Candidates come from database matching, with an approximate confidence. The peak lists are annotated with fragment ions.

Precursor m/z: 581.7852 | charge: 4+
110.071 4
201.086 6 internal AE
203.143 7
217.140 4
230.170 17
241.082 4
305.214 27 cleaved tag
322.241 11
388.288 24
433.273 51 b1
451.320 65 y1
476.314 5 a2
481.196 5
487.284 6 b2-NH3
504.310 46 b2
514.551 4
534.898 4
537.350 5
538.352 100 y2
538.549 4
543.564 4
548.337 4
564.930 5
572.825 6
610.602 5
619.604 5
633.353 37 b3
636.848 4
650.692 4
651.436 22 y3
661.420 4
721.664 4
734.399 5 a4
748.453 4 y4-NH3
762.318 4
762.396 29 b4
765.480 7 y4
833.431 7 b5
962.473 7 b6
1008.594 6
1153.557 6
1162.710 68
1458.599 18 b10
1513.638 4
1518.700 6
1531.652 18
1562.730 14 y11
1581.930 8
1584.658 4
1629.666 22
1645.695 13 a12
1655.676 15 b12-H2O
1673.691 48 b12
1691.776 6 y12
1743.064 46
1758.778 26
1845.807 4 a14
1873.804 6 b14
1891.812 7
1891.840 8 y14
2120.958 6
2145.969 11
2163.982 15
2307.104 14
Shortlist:
1. (tmtpro)-QAEEAEEQSNTNLSK(tmtpro), carrying a calcium ion in place of two protons (+37.947 Da) at an undetermined site, 90%
Protein match: Myosin-2 (Myh2, G3UW82) | Residues: 1888-1902 | Protein's organism: Mus musculus | Observed mass: 2323.112 Da

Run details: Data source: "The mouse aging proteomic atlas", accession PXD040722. The sample was prepared from Mus musculus. Protease used: trypsin. MS/MS acquired on Orbitrap Fusion Lumos.